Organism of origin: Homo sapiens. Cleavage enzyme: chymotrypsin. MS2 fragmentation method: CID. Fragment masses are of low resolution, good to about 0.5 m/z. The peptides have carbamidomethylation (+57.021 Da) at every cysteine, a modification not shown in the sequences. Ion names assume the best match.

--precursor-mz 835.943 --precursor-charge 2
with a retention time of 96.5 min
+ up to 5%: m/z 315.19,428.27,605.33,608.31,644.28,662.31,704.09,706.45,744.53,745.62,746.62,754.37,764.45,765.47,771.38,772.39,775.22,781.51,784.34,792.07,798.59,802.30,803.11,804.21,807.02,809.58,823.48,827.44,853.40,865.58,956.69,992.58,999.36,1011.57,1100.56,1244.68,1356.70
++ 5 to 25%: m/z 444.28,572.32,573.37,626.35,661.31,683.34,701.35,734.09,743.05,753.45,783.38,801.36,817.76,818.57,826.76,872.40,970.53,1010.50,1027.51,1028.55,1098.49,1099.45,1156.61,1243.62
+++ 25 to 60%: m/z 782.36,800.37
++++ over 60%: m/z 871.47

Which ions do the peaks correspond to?
315.19 [b3], 428.27 [b4], 626.35 [b6-H2O], 644.28 [b6], 661.31 [y6], 662.31 [y6 isotope], 683.34 [b7-H2O], 701.35 [b7], 743.05 [y14 2+], 753.45 [b15 2+], 772.39 [a8], 782.36 [b8-H2O], 800.37 [b8], 801.36 [b8 isotope], 826.76 [prec-H2O 2+], 853.40 [y8-H2O], 871.47 [y8], 872.40 [y8 isotope], 970.53 [y9], 992.58 [b10-H2O], 1010.50 [b10], 1011.57 [b10 isotope], 1027.51 [y10], 1028.55 [y10 isotope], 1156.61 [y11], 1243.62 [y12], 1244.68 [y12 isotope], 1356.70 [y13]

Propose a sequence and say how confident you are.
SVQISEGVPIGTHVTF
Posterior probability: 99%
Other contenders: none in contention

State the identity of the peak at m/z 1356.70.
m/z 1356.70 is assigned as y13, that is, the last 13 residues (ISEGVPIGTHVTF), charge 1+.